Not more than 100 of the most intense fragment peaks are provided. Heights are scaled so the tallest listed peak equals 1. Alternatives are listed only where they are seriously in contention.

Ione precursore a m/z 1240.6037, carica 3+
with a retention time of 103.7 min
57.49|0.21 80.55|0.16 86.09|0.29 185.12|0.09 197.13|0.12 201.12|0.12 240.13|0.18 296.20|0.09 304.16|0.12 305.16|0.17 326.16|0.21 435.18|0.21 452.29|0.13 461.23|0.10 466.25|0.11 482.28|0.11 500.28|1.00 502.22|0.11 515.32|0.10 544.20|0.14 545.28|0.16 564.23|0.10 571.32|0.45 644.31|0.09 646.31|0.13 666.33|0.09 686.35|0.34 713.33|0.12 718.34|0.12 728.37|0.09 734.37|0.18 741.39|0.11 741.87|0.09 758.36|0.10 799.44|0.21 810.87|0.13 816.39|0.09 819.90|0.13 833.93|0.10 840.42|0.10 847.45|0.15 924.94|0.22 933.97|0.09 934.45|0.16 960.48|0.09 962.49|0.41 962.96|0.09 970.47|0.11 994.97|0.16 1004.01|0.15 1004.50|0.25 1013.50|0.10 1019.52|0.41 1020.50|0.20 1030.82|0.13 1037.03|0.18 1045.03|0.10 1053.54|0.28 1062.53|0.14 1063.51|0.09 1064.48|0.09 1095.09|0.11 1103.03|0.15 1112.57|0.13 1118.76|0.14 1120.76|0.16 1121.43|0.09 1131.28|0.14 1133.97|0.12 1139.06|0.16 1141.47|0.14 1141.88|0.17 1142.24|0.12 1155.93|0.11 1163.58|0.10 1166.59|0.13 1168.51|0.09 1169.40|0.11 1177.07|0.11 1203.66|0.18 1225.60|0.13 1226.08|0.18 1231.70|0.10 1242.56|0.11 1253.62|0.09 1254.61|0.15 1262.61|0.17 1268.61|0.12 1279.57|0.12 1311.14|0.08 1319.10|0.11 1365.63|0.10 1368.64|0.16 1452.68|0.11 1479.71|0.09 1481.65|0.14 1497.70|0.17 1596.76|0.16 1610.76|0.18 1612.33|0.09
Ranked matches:
* LVTVEEGFPQHGVGAEICASVVEDSFGYLDAPVER, 0.90
Modified residues: none; Elemental formula: C165H251N41O55S; Error: +1.8 ppm
Matched peaks: 86.09 imm(L/I); 296.20 b3-H2O; 304.16 y2; 482.28 y4-H2O; 500.28 y4; 571.32 y5; 686.35 y6; 799.44 y7; 924.94 b18-H2O++; 933.97 b18++; 960.48 b19-H2O++; 962.49 y8; 1004.50 b20-NH3++; 1019.52 y9; 1053.54 b21-H2O++; 1062.53 b21++; 1166.59 y10; 1225.60 b24-NH3++; 1253.62 y11; 1268.61 b25-H2O++; 1365.63 y26-H2O++; 1368.64 y12; 1452.68 b28-NH3++; 1497.70 y13; 1596.76 y14; 1610.76 b31++

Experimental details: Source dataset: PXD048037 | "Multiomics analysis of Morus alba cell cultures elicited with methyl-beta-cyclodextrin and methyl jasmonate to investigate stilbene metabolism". Sample organism: Morus alba. Experimental condition: material: suspension culture cells; extract: total protein, phenol extraction, tryptic digest. The protease here was trypsin. The peptide ions were fragmented by CID; the mass spectrometer was 6550 iFunnel Q-TOF LC/MS.